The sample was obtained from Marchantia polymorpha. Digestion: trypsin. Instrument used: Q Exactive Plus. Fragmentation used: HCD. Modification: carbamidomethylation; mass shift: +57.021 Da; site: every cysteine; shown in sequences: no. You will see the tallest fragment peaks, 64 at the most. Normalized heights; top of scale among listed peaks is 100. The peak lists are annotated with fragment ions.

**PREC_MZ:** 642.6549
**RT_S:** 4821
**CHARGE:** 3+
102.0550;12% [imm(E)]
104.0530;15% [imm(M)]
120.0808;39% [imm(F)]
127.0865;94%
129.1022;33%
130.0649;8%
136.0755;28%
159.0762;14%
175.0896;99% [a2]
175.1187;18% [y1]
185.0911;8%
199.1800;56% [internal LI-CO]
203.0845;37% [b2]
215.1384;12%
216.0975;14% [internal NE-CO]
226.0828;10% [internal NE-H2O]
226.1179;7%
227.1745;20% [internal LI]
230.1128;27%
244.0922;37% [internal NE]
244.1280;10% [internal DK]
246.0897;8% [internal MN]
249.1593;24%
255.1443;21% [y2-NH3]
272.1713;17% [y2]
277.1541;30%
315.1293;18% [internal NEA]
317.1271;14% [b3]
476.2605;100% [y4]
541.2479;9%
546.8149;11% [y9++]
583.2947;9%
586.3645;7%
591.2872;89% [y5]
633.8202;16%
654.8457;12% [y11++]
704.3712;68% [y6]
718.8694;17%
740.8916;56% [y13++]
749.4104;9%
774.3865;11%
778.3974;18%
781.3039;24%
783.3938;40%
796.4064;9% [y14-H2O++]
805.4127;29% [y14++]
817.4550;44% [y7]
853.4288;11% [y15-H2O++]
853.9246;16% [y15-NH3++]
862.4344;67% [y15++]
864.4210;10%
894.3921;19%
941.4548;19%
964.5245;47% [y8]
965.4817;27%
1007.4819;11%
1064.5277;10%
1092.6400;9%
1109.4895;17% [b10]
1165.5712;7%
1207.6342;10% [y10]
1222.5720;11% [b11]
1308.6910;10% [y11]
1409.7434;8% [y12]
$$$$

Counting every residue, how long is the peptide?
It contains 17 residues.

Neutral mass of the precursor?
The value is 1924.943 Da, the product of (m/z − 1.00728) and 3.

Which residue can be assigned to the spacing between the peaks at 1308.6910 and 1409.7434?
The peaks are 101.0524 apart, matching threonine (T) with residue mass 101.0477.

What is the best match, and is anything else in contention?
1. AMNEATTDKFLIDGFPR (prob. 0.99)

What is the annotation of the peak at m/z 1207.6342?
mz=1207.6342; ion=y10; description=the last 10 residues (DKFLIDGFPR), charge 1+